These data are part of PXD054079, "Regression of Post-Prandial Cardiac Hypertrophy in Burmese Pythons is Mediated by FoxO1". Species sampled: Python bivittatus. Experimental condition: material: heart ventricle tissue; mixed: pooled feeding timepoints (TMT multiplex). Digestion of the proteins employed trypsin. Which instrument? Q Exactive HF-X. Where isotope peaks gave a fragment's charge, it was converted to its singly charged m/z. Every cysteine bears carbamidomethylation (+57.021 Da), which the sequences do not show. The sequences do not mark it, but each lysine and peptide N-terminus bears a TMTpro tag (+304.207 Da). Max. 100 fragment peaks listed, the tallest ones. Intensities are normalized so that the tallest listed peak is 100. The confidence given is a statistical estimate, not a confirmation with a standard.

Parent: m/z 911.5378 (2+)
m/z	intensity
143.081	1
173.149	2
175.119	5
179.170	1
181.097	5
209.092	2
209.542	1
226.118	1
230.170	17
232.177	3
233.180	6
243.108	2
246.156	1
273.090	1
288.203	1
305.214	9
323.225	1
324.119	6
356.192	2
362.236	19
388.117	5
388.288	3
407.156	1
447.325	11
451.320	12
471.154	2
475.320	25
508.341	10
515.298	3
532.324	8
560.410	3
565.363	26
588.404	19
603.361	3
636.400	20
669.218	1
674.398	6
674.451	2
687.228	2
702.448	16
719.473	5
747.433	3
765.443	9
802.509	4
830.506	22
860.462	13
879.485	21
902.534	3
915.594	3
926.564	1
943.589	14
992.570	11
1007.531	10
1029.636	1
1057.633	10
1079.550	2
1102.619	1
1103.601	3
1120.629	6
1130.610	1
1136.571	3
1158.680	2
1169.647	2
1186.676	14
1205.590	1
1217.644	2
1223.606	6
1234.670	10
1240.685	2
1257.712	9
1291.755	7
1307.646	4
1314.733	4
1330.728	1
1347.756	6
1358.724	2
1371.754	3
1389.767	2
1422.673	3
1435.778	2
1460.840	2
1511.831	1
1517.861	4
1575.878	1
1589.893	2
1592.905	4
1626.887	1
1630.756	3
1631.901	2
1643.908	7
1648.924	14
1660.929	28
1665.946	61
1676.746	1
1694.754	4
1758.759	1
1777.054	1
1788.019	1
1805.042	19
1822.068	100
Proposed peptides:
1) GILNQLNEAGGK [99%]
Mods: only the fixed ones | Elemental formula: C67[13C]14H138N18[15N]4O24 | Mass error: +0.3 ppm | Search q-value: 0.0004 | Neutral mass: 1821.061 Da
Ions assigned:
precursor: 1822.068
y3: 565.363
b2: 475.320
b5: 830.506
y6: 879.485
y4: 636.400
b1: 362.236
b3: 588.404
b4: 702.448
b8: 1186.676
b6: 943.589
y1: 451.320
y7: 992.570
a2: 447.325
y2: 508.341
b7: 1057.633
y9: 1234.670
tag ion: 305.214
y5: 765.443
b9: 1257.712
y10: 1347.756
y8: 1120.629
a5: 802.509
b10: 1314.733
a3: 560.410
y5-H2O: 747.433
y8-NH3: 1103.601
b11: 1371.754
precursor-H2O²⁺: 902.534
a6: 915.594
a8: 1158.680
a4: 674.451
b8-NH3: 1169.647
y9-NH3: 1217.644
b9-NH3: 1240.685
y11: 1460.840
int(NQ): 243.108
int(LNQ): 356.192
y10-NH3: 1330.728
a7: 1029.636
b6-NH3: 926.564
y8-H2O: 1102.619